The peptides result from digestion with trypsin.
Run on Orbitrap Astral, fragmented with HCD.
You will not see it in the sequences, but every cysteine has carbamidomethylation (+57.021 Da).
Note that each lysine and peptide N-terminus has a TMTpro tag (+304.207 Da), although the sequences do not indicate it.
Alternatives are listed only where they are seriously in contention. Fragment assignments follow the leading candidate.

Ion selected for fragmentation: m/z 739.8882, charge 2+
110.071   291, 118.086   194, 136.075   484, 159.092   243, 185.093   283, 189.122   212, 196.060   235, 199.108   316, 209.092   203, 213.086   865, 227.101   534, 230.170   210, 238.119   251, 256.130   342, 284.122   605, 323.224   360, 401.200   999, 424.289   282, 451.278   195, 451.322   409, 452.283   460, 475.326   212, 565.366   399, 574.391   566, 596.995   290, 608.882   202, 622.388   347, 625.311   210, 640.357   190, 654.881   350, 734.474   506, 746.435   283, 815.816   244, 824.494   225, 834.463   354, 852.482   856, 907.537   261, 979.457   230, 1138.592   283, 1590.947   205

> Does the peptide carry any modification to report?
The answer is no.

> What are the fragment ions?
401.200 (y4+); 852.482 (b5+); 284.122 (internal-PDA); 452.283 (b1+); 565.366 (b2+); 834.463 (b5-H2O+); 622.388 (b3+); 424.289 (a1+); 189.122 (y2+); 118.086 (y1+)

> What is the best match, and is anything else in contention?
FLGTEPEPDAV (prob. 99%)

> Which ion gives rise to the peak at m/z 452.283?
Assignment for m/z 452.283: b1+, i.e. the first residue (F), charge 1+.